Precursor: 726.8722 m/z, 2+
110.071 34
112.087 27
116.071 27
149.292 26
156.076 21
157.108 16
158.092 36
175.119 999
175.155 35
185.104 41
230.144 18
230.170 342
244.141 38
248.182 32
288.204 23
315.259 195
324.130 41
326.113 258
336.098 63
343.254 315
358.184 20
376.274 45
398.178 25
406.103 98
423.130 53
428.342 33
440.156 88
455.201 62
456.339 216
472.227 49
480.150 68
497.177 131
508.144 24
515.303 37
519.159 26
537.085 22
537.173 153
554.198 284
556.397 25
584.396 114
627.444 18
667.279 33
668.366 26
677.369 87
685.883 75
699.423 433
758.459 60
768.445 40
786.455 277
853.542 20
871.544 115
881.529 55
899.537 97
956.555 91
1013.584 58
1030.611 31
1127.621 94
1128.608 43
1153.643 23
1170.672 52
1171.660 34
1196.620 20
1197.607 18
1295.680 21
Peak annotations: y1 +R = 175.119 | y2 +C[Trioxidation] = 326.113 | y3 +N = 440.156 | y4 +G = 497.177 | y5 +G = 554.198 | y6 +L = 667.279 | b1 +[TMT6plex]-I = 343.254 | b2 +L = 456.339 | b3 +Q = 584.396 | b4 +D = 699.423 | b5 +S = 786.455 | b6 +L = 899.537 | b7 +G = 956.555 | b8 +G = 1013.584 | b9 +N = 1127.621 | y1-H2O = 157.108 | y1-NH3 = 158.092 | y3-NH3 = 423.130 | y4-NH3 = 480.150 | y5-NH3 = 537.173 | b5-H2O = 768.445 | b6-H2O = 881.529 | a1 = 315.259 | a2 = 428.342 | a3 = 556.397 | a5 = 758.459 | a6 = 871.544 | immonium R-NH3 = 112.087 | whole tag = 230.170
Putative peptide: [TMT6plex]-ILQDSLGGNC[Trioxidation]R (fairly confident, 90%)
Molecular formula: C55[13C]4H102N17[15N]O22S; Calculated mass: 1451.7241 Da; Precursor error: +3.9 ppm; Observed mass: 1451.730 Da; Residues the ladder does not order: none

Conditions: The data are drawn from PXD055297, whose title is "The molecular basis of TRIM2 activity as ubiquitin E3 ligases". Species in the dataset: Homo sapiens and Mus musculus. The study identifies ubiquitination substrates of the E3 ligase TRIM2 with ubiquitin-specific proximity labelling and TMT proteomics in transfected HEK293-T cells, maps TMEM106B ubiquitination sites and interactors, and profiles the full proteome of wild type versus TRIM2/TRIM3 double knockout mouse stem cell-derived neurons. Sample details: method: TMT isobaric labelling, high pH reversed-phase fractionation, nanoLC-MS/MS DDA; fraction: fraction 10. Protease for the digest: trypsin. MS/MS fragmentation: HCD.